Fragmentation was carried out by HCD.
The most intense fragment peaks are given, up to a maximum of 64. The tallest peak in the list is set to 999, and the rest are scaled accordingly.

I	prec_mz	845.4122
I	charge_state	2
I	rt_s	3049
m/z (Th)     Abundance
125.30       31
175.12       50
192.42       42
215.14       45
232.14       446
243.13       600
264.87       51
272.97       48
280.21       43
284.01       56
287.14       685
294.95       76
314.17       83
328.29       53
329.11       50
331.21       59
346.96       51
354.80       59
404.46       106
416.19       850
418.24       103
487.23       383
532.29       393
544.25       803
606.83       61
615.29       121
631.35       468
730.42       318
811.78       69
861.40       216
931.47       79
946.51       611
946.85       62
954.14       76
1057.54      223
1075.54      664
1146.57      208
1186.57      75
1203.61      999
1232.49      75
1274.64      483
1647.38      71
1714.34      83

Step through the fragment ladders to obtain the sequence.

Converting the precursor at m/z 845.4122 (2+) to neutral mass gives 1688.810 Da.

From a start of water plus a proton (19.018), the y ions read from the C-terminal end:
y1 175.12: +156.10 = R
y2 232.14: +57.02 = G
y3 331.21: +99.07 = V
y4 418.24: +87.03 = S
y5 532.29: +114.05 = N
y6 631.35: +99.06 = V
y7 730.42: +99.07 = V
y9 946.51: +216.09 = a gap that could be D + T, or E + S
y10 1075.54: +129.03 = E
y11 1146.57: +71.03 = A
y12 1203.61: +57.04 = G
y13 1274.64: +71.03 = A
Whole peptide (MH+) minus the last y ion: 415.18 = residues not identified by this step

b ions: N-terminus first, starting mass one proton (1.007):
b? 287.14: +286.13 = residues not identified by this step
b? 416.19: +129.05 = E
b? 487.23: +71.04 = A
b? 544.25: +57.02 = G
b? 615.29: +71.04 = A

Combined: [gap 286.13]EAGAE[gap 216.09]VVNSVGR. These steps give only the mass of each gap.

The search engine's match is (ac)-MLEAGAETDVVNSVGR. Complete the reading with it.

- (ac)-ML: calculated 286.135, observed 286.13
- TD: calculated 216.075, observed 216.09
Peptide mass: 1688.804 Da (calculated).

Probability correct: 0.99
Matched peaks: 175.12 (y(1)+), 215.14 (LE-CO internal), 232.14 (y(2)+), 243.13 (LE internal), 287.14 (b(2)+), 314.17 (LEA internal), 331.21 (y(3)+), 416.19 (b(3)+), 418.24 (y(4)+), 487.23 (b(4)+), 532.29 (y(5)+), 544.25 (b(5)+), 615.29 (b(6)+), 631.35 (y(6)+), 730.42 (y(7)+), 946.51 (y(9)+), 1057.54 (y(10)-H2O+), 1075.54 (y(10)+), 1146.57 (y(11)+), 1186.57 (y(12)-NH3+), 1203.61 (y(12)+), 1274.64 (y(13)+)